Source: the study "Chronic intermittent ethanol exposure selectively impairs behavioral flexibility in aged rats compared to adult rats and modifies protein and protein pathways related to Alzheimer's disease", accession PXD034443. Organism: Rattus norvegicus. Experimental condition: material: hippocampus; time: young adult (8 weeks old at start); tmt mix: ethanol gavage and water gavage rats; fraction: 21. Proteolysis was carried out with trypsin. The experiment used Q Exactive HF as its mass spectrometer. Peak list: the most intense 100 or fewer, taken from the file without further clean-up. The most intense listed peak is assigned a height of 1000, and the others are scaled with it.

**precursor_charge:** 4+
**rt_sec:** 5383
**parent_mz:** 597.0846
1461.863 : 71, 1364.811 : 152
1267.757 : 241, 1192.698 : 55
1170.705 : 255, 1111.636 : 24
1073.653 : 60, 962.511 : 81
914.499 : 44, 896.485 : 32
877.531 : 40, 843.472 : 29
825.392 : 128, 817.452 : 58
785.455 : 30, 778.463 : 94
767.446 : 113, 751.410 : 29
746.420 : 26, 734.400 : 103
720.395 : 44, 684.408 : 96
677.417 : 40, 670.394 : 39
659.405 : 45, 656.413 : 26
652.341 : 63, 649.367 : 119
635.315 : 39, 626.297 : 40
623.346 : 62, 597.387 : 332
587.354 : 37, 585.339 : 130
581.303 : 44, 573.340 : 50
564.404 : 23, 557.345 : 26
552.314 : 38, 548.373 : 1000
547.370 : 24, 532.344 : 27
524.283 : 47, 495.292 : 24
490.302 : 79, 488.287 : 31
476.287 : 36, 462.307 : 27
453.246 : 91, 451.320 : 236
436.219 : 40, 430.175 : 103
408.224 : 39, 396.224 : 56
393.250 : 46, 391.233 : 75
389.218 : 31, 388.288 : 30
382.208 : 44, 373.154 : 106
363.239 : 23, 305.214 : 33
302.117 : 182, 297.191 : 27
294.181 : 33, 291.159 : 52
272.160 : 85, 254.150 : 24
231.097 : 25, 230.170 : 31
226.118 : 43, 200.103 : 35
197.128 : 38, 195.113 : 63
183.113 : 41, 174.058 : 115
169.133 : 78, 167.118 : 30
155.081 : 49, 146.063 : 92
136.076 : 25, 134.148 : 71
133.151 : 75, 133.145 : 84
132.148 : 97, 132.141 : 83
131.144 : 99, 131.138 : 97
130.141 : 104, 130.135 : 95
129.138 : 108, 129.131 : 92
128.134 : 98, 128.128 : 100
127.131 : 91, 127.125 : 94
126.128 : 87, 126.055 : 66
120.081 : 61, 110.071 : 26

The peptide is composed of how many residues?
20 amino acid residues.

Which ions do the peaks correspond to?
reporter	126.128
reporter	127.125
reporter	127.131
reporter	128.128
reporter	128.134
reporter	129.131
reporter	129.138
reporter	130.135
reporter	130.141
reporter	131.138
reporter	131.144
reporter	132.141
reporter	132.148
reporter	133.145
reporter	133.151
reporter	134.148
a1	146.063
int GP	155.081
int PP-CO	167.118
int PV-CO	169.133
b1	174.058
int PP	195.113
int PV	197.128
int QA	200.103
int AGP	226.118
int TE	231.097
int GPV	254.150
int VPP	294.181
b2	302.117
cleaved tag	305.214
b3	373.154
int GPVQ	382.208
int PPPP	389.218
int VPPP	391.233
int PPVV	393.250
int PVQA	396.224
b4	430.175
y1	451.320
int PPPPV	488.287
int PPPVV	490.302
int PVQAV	495.292
y2	548.373
int PPPPPV	585.339
int PPPPVV	587.354
b6	626.297
y3-H2O	659.405
y3	677.417
y4	778.463
b8	825.392
y5	877.531
y7	1073.653
y8	1170.705
y9	1267.757
y10	1364.811
y11	1461.863

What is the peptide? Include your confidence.
(+42.01)-MQAGPVQAVPPPPPVVTEPK(+304.21) - 0.99

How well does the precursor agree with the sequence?
The error is -0.2 ppm relative to the theoretical m/z of 597.0847.

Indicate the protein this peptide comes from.
Splicing factor 3A subunit 1 (Sf3a1, D3ZQM0), residues 1 to 20.

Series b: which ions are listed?
b1, b2, b3, b4, b6 and b8.

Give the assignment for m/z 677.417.
The annotation at m/z 677.417 is y3, which stands for the last 3 residues (EPK), charge 1+.